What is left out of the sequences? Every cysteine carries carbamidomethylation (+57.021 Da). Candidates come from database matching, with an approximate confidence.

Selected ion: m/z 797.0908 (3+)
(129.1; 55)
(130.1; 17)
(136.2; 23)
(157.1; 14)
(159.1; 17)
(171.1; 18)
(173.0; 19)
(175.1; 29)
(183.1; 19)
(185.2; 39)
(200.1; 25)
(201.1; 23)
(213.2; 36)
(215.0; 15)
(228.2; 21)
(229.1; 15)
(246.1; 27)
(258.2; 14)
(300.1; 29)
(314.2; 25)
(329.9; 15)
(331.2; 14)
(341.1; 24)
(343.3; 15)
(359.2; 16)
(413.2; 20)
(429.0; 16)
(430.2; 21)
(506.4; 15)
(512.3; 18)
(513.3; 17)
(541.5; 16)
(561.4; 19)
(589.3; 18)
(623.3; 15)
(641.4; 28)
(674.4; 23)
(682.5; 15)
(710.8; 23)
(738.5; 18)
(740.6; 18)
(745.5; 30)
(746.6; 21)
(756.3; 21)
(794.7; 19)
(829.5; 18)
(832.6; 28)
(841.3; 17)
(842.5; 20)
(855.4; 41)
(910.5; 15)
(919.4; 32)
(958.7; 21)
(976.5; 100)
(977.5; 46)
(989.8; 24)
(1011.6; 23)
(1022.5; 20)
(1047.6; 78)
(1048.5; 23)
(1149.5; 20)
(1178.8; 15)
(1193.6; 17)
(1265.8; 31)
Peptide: DVKPTGSAVVGLSMAGSSALMLAAR
Conf.: very strong
Molecular formula: C101H177N29O33S2
Error: +0.0 ppm
Backbone bonds with an ion: 18 of 24
From protein: Esterase (MSMEI_6230, I7GFQ8)
Position in protein: 159-183
Species: Mycolicibacterium smegmatis
Neutral mass: 2388.251 Da
Stretches of unproven order: D1-V2, P4-T5, G6-A8, V10-G11, S13-M14
Assigned peaks: 175.1 -> y1, 246.1 -> y2, 159.1 -> y3^2+, 430.2 -> y4, 561.4 -> y5, 674.4 -> y6, 745.5 -> y7, 832.6 -> y8, 919.4 -> y9, 976.5 -> y10, 1047.6 -> y11, 1265.8 -> y13, 215.0 -> b2, 343.3 -> b3, 541.5 -> b5, 756.3 -> b8, 855.4 -> b9, 1011.6 -> b11, 506.4 -> b11^2+, 157.1 -> y1-H2O, 228.2 -> y2-H2O, 1193.6 -> b13-H2O, 977.5 -> y10 iso1, 1048.5 -> y11 iso1

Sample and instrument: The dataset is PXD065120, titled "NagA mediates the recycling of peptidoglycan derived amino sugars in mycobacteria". Source species: Mycolicibacterium smegmatis. Whole-cell proteomics of Mycobacterium smegmatis wild type and a nagA deletion mutant grown in 7H9 medium to mid-exponential phase. The study asks how loss of the GlcNAc-6-P deacetylase NagA changes cell wall related protein abundance. The digestion used trypsin. Acquired on Orbitrap Fusion. Fragment m/z values are accurate only to about 0.5.